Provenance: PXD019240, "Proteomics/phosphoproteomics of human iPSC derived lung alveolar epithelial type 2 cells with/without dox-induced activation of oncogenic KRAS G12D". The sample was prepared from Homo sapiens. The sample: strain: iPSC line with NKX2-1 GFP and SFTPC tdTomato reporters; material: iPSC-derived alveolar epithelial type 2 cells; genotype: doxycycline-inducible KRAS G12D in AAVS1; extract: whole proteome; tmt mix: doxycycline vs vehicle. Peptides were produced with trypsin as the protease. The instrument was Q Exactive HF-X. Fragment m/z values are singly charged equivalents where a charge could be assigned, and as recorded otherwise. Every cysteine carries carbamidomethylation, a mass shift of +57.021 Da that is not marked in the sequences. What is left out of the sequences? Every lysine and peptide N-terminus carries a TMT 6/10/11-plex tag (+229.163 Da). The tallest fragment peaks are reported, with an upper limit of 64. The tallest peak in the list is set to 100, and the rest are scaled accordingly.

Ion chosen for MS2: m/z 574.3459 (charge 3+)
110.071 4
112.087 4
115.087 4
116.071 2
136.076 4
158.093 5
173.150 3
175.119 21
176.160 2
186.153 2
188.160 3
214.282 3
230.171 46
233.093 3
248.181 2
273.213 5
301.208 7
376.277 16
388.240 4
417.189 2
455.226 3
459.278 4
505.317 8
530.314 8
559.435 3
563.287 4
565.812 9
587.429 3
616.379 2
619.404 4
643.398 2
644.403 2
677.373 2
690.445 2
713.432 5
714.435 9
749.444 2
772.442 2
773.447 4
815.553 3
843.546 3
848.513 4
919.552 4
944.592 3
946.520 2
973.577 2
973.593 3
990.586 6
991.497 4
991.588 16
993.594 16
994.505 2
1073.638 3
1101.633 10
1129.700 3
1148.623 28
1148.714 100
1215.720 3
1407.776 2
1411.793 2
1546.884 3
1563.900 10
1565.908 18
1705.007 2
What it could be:
1) KQQEELMK - 90%
Modifications: only the fixed ones | Formula: C67[13C]12H136N15[15N]3O21S | Theoretical neutral mass: 1720.0162 Da | Share of listed intensity explained: 19% | Bond coverage: 5 of 7 | Protein match: Splicing factor Cactin (CACTIN, Q8WUQ7) | Position in protein: 151-158 | Protein's organism: Homo sapiens | Precursor neutral mass: 1720.016 Da
Fragment matches: 376.277 y(1) +K, 749.444 y(4) +ELM, 587.429 b(1) +K, 843.546 b(3) +QQ, 1101.633 b(5) +EE, 559.435 a(1), 815.553 a(3), 1073.638 a(5), 230.171 tag ion